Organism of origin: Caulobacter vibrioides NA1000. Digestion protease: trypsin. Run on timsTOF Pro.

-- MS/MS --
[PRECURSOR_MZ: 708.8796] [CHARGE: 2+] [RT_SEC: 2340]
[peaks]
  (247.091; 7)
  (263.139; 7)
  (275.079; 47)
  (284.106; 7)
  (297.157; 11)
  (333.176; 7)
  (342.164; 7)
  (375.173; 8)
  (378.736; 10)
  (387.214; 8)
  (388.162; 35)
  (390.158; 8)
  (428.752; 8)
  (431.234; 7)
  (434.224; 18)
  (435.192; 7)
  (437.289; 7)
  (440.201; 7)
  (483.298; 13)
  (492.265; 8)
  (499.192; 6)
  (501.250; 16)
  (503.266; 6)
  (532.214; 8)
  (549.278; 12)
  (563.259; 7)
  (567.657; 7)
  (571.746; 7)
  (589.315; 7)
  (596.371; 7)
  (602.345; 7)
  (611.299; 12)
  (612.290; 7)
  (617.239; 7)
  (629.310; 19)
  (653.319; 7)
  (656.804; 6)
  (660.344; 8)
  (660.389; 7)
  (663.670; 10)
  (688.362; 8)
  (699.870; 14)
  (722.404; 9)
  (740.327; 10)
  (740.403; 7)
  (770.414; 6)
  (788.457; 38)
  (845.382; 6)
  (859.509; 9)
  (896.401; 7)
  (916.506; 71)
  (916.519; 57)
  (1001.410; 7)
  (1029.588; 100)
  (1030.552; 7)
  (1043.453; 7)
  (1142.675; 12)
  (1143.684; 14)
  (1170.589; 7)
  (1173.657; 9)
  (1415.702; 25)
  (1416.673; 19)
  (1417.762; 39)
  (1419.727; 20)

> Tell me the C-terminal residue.
K, lysine.

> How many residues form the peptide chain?
The peptide is 14 residues long.

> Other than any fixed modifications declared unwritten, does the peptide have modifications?
The answer is yes: carbamidomethylation on C2.

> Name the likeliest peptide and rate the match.
NC(+57.02)LIGAGALITEGK
Confidence in the match: 99%

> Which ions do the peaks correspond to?
ion	m/z
a(2)	247.09
b(2)	275.08
y(3)	333.18
b(3)	388.16
y(4)	434.22
b(4)	501.25
b(6)-H2O	611.30
b(6)-NH3	612.29
b(6)	629.31
y(6)	660.39
precursor-H2O++	699.87
b(8)-NH3	740.33
y(8)	788.46
y(10)	916.51
y(11)	1029.59
y(12)	1142.68
y(12) 13C	1143.68